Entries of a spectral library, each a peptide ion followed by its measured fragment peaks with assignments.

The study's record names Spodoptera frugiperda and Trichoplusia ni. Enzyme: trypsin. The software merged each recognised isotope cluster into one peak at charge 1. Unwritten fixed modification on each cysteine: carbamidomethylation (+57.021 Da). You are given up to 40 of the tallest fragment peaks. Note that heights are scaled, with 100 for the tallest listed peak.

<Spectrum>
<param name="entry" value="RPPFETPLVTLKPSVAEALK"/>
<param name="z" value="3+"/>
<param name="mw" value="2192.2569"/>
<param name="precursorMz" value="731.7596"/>
<mz_array>129.103 147.113 159.092 242.186 331.234 484.240 531.316 555.277 627.326 668.361 710.361 717.416 728.373 796.460 807.416 814.468 825.425 910.518 938.511 942.564 1009.586 1034.550 1037.581 1055.649 1094.606 1110.638 1120.616 1138.628 1156.697 1207.689 1223.716 1251.712 1268.741 1379.813 1734.004 1863.037 1934.074 2037.167 2176.259 2193.267</mz_array>
<intensity_array>29.08 7.50 4.41 4.87 4.67 5.44 3.88 9.54 4.90 4.86 4.61 4.50 19.68 6.44 7.35 96.34 13.38 7.18 45.51 24.79 14.01 10.19 36.25 9.22 4.44 6.69 26.68 40.92 17.33 4.75 22.53 40.36 10.39 9.11 4.50 8.39 7.87 5.07 7.03 100.00</intensity_array>
<assignment>"y1-H2O" "y1" "" "y2-H2O" "y3" "PSVAE internal" "y5" "PSVAEA internal" "b5" "" "b6-H2O" "y7" "b6" "y8-H2O" "b7-H2O" "y8" "b7" "a8" "b8" "y9" "a9" "" "b9" "y10" "" "a10" "b10-H2O" "b10" "y11" "" "a11" "b11" "" "b12" "b16" "b17" "b18" "y19" "" "parent"</assignment>
</Spectrum>
How sure: 99%

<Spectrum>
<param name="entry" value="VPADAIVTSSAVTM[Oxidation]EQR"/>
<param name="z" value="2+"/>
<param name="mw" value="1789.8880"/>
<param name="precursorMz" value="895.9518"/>
<mz_array>130.245 135.424 147.394 147.417 147.622 154.487 169.134 175.118 197.128 210.519 213.288 275.375 284.123 286.151 303.177 310.961 355.164 371.653 382.072 383.193 416.261 454.230 468.246 474.032 481.156 539.319 567.312 781.384 878.409 879.387 960.464 1024.472 1061.517 1125.526 1160.598 1224.582 1273.683</mz_array>
<intensity_array>5.28 5.83 25.38 25.47 6.09 6.07 7.36 16.23 9.06 6.89 6.77 8.53 30.24 11.83 11.03 8.49 60.52 7.12 9.27 14.77 93.57 34.43 38.29 7.87 13.81 16.60 27.10 93.78 11.79 31.94 22.38 20.58 72.75 100.00 69.46 77.43 16.61</intensity_array>
<assignment>"" "" "" "" "" "" "a2" "y1" "b2" "" "" "" "PAD internal" "y2-NH3" "y2" "" "" "" "" "b4" "" "b5" "PADAI internal" "" "" "a6" "b6" "" "" "" "" "y9" "y10-CH4SO" "y10" "" "y11" ""</assignment>
</Spectrum>
How sure: 99%